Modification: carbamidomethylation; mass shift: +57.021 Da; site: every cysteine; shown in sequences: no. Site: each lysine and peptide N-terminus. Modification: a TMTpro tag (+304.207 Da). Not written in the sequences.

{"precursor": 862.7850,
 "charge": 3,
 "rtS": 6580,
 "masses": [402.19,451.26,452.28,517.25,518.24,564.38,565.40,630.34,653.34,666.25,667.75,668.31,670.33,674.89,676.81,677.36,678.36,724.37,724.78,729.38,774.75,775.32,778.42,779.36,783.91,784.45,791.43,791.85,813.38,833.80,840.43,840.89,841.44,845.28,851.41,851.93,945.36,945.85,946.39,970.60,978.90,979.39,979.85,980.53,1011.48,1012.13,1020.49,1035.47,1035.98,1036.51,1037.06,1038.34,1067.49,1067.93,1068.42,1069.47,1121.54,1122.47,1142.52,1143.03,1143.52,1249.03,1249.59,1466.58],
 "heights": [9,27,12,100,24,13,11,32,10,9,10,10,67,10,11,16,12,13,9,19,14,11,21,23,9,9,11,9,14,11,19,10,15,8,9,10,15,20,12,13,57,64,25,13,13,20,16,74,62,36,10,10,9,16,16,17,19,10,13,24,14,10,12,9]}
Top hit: ETMLSDGLNSLTYQVLDVQR
Match confidence: 90%
PTMs: only the fixed ones
Formula: C105[13C]7H185N27[15N]2O38S
Calculated monoisotopic mass: 2585.3332 Da
Error: +0.0 ppm
Intensity explained: 39%
Measured neutral mass: 2585.333 Da
Fragment matches:
| m/z | ion |
|---|---|
| 402.19 | y3 |
| 517.25 | y4 |
| 630.34 | y5 |
| 729.38 | y6 |
| 1020.49 | y8 |
| 1121.54 | y9 |
| 666.25 | b3 |
| 779.36 | b4 |
| 676.81 | b10^2+ |
| 783.91 | b12^2+ |
| 979.39 | b15^2+ |
| 1035.47 | b16^2+ |
| 1143.03 | b18^2+ |
| 840.43 | y7-NH3 |
| 667.75 | b10-H2O^2+ |
| 724.37 | b11-H2O^2+ |
| 518.24 | y4 iso1 |
| 1122.47 | y9 iso1 |

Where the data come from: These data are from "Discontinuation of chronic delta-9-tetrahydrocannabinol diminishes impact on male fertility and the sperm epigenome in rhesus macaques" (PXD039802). Origin (species): Macaca mulatta. Sample conditions: run type: fraction series; material: seminal fluid; mixed conditions: pre-THC, moderate THC, heavy THC and post-discontinuation samples plus pooled reference. The protease here was trypsin. Spectrometer: Orbitrap Fusion. Expect fragment mass errors of up to 0.5 m/z.